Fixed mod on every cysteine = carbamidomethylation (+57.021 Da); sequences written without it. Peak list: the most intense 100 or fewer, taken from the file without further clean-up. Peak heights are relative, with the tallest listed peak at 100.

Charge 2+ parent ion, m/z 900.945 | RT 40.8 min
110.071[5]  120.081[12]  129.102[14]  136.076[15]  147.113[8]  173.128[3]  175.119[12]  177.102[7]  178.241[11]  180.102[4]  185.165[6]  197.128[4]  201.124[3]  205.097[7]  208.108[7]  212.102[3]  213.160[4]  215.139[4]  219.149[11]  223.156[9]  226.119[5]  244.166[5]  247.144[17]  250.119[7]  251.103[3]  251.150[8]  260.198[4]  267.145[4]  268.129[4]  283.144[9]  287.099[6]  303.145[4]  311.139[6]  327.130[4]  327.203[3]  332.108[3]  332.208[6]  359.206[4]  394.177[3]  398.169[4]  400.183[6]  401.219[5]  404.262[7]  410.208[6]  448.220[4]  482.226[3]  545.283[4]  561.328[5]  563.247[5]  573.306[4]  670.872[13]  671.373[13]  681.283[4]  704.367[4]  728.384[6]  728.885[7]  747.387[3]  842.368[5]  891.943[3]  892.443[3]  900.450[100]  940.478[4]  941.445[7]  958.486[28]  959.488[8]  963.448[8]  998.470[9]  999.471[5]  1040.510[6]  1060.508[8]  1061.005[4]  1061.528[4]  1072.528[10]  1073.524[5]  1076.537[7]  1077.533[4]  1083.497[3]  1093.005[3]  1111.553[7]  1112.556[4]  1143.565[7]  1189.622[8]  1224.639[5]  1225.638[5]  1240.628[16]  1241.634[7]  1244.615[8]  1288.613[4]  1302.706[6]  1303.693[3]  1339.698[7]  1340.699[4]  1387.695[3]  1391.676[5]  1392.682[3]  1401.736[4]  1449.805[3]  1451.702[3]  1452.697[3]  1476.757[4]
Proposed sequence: VFYFTANPNGEAETIK
Probability: 0.99
Next best: none close
Molecular formula: C83H121N19O26 | Share of listed intensity explained: 26% | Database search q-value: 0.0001 | Order not fixed by the main ion series: V1-F2, P8-N9, G10-E11, A12-T14
Interpreted peaks:
F immonium 120.081
y1-H2O 129.102
Y immonium 136.076
y1 147.113
a2 219.149
b2 247.144
y2 260.198
int(PNGE) 398.169
b3 410.208
y5 561.328
y7 747.387
p-H2O++ 891.943
p-H2O++ iso1 892.443
y9-H2O 940.478
y9 958.486
y9 iso1 959.488
y10 1072.528
y10 iso1 1073.524
y11 1143.565
y12 1244.615
y13 1391.676
y13 iso1 1392.682
Likely co-fragmented peptide: GFLTVSGTM(ox)ADEHVTVVVCHWPSR/3 at m/z 901.10, with y1 175.119, b2 205.097, y3 359.206, y4 545.283, y6 842.368, y7 941.445, y8 1040.510, y10 1240.628, y11 1339.698, y12 1476.757

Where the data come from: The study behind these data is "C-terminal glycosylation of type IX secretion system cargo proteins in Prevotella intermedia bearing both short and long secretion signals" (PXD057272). The sample is from Prevotella intermedia ATCC 25611 = DSM 20706. Experimental condition: strain: ATCC 25611; medium: brain-heart infusion and tryptic soy broth with hemin, vitamin K and cysteine; time: 24 h growth. enzyme=trypsin. Source instrument: Orbitrap Fusion Lumos.